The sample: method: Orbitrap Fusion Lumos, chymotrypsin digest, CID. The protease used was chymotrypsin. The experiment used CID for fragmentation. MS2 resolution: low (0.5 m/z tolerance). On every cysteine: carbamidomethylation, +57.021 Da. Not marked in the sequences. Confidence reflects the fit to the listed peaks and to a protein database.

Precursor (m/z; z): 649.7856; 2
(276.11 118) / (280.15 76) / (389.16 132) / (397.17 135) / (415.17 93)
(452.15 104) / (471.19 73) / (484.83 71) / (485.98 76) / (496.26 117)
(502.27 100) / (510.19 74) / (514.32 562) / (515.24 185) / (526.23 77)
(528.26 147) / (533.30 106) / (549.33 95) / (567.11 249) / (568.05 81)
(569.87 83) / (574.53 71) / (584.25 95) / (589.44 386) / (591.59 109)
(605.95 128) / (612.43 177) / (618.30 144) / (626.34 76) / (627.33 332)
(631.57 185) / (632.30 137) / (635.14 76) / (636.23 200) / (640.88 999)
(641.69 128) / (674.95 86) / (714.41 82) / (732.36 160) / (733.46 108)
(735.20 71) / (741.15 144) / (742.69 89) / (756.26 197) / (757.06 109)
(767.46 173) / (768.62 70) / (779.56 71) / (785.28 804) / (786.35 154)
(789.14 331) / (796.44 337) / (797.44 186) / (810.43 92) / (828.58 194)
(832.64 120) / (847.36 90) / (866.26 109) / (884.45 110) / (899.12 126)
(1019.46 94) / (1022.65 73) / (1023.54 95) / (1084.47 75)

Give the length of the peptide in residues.
Peptide length = 13 residues.

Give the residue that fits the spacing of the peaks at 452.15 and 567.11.
It works out to 114.96, which fits aspartate (D) (residue mass 115.03).

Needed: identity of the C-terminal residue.
Phenylalanine, F.

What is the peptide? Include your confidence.
GMSLLETDGDGGF
Chance of being right: 99%

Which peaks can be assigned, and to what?
y3 = 280.15, y5 = 452.15, y6 = 567.11, y10 = 1023.54, b3 = 276.11, b4 = 389.16, b5 = 502.27, b7 = 732.36, b8 = 847.36, b10 = 1019.46, b7-H2O = 714.41, prec-H2O^2+ = 640.88, y6 13C = 568.05

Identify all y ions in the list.
y3, y5, y6 and y10.

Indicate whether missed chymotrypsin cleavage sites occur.
2 in total, after L4 and L5.